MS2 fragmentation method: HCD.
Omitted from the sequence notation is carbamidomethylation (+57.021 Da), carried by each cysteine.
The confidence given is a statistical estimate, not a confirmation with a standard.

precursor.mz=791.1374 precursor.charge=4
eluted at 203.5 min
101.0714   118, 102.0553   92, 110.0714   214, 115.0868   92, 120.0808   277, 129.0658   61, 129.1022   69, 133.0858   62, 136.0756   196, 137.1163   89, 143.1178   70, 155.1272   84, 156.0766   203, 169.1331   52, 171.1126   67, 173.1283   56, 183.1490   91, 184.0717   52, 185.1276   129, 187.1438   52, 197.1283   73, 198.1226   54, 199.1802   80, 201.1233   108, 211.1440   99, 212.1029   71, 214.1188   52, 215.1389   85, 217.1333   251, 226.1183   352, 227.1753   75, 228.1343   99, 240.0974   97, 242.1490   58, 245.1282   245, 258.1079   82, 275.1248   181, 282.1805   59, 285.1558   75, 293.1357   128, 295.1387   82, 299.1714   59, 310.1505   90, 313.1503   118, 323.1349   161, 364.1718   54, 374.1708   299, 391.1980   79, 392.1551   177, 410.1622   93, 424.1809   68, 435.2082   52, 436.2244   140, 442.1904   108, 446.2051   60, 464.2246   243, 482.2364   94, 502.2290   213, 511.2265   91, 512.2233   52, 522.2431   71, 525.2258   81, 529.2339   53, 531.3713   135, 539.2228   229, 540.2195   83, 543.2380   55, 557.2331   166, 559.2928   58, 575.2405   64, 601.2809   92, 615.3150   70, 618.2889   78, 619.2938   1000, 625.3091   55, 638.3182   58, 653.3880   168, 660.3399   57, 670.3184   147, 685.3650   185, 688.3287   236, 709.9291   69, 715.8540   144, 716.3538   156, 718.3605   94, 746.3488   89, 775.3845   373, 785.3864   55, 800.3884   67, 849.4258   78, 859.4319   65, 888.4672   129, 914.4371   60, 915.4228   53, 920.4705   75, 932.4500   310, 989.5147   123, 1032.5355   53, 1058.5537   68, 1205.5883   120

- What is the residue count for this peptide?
  30 amino acid residues.

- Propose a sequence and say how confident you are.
  EPNSFLPFPFEQLGGAPQSETLGVPSAAHH - confident

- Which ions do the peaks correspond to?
  immonium Q 101.07
a1 102.06
immonium H 110.07
immonium F 120.08
y1 156.08
int(GAP) 226.12
int(LGG) 228.13
y2-H2O 275.12
y2 293.14
int(QLG) 299.17
y6++ 310.15
a3 313.15
b3-H2O 323.13
y3 364.17
int(PFE) 374.17
b4-H2O 410.16
y4 435.21
int(PQSE) 442.19
int(PNSF) 446.21
int(PSAAH) 464.22
int(PFEQ) 502.23
y5 522.24
int(PQSET) 543.24
b5-H2O 557.23
b5 575.24
y6-H2O 601.28
int(PFEQL) 615.32
int(PFPFE) 618.29
y6 619.29
b6-H2O 670.32
b6 688.33
y14++ 715.85
y14++ isotope 716.35
y7 718.36
int(PFPFEQ) 746.35
y8 775.38
b7 785.39
y9 888.47
b8-H2O 914.44
b8-NH3 915.42
b8 932.45
y10 989.51
y12 1205.59

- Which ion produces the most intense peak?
  m/z: 619.2938 | Ion: y6 | Description: the last 6 residues (PSAAHH), charge 1+

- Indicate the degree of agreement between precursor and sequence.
  Error in ppm: -1.6 (calculated m/z 791.1386).

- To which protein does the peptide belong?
  mRNA-decapping enzyme 1A (DCP1A, Q9NPI6), residues 253 to 282.